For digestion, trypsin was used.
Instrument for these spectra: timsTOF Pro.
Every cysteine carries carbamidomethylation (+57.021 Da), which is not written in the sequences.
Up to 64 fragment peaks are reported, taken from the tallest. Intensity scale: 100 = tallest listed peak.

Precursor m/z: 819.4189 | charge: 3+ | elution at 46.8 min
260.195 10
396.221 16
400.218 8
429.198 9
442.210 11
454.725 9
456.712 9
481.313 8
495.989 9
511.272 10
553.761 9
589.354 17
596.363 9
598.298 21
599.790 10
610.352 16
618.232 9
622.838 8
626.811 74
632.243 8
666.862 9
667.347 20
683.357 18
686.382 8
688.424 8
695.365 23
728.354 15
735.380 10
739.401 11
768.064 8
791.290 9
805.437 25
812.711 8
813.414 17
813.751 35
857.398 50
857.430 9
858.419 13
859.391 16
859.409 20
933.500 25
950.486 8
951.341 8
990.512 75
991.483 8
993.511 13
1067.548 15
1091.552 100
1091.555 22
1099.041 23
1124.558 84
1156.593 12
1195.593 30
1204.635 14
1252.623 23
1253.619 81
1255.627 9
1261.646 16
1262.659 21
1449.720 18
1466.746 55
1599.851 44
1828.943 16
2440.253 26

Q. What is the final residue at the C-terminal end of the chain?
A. Lysine (K)

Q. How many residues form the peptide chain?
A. 23 residues.

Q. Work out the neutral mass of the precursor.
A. 2455.235 Da, calculated as (m/z − 1.00728) × 3.

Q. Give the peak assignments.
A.
1124.558  b10+
990.512  y9+
626.811  b12++
1466.746  b14+
857.398  b7+
1599.851  y16+
813.751  precursor-NH3+++
1195.593  b11+
933.500  y8+
805.437  y7+
1252.623  b12+
1099.041  b21++
695.365  y14++
1091.555  y10+
598.298  b11++
1262.659  y12+ isotope
683.357  b13++
813.414  precursor-H2O+++
589.354  y5+
1261.646  y12+
728.354  b6+
1067.548  b9+
1204.635  y11+
260.195  y2+
429.198  b7++
666.862  y13++
400.218  internal LTGQ

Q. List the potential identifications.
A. HAICFVEPLGAGLTGQDTTDIIK - high, 99%

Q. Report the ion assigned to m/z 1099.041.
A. The ion at m/z 1099.041 is b21++, corresponding to the first 21 residues (HAICFVEPLGAGLTGQDTTDI), charge 2+.